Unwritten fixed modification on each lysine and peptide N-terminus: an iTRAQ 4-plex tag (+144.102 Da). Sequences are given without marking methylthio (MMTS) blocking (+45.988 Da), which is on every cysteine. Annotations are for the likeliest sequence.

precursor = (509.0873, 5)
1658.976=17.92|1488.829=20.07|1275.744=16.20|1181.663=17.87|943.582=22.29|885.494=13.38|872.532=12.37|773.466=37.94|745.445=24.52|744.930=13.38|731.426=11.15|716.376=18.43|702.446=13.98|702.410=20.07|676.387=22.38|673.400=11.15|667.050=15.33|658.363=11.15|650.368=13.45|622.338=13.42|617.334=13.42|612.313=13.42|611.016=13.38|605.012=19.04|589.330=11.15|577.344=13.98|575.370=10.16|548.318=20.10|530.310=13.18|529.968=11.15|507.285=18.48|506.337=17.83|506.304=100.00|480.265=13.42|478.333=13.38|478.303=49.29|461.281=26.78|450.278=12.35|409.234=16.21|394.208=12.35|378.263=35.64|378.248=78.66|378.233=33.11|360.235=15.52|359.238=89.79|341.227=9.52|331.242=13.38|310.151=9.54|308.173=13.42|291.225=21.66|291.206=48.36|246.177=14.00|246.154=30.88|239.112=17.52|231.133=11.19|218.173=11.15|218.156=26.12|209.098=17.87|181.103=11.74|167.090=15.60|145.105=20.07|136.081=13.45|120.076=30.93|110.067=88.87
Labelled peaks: [(378.25, "y2"), (612.31, "y4"), (246.15, "b1"), (359.24, "b2"), (506.30, "b3"), (773.47, "b6"), (872.53, "b7"), (943.58, "b8"), (1181.66, "b10"), (676.39, "b12^2"), (1488.83, "b13"), (744.93, "b13^2"), (529.97, "b14^3"), (1658.98, "b15"), (577.34, "b16^3"), (611.02, "b17^3"), (360.24, "y2-H2O"), (461.28, "y3-CH4SO"), (341.23, "b2-H2O"), (331.24, "a2"), (308.17, "int VAH"), (310.15, "int AHT")]
Putative peptide: TLFPVAVAHTIGHVAATVSM[Oxidation]SK (prob. 99%)
Mods: oxidation on M20
Formula: C109[13C]6H189N29[15N]2O31S
Monoisotopic mass: 2540.4028 Da
Precursor mass error: -1.1 ppm
Share of listed intensity explained: 42%
Cleavages seen: 15 of 21
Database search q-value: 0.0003

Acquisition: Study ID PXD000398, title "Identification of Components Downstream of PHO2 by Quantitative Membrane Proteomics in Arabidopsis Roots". The sample comes from Arabidopsis thaliana. Conditions of this sample: material: root; fraction: SCX fraction 48. Proteins were proteolysed with trypsin. Tandem mass spectra were obtained on TripleTOF 5600.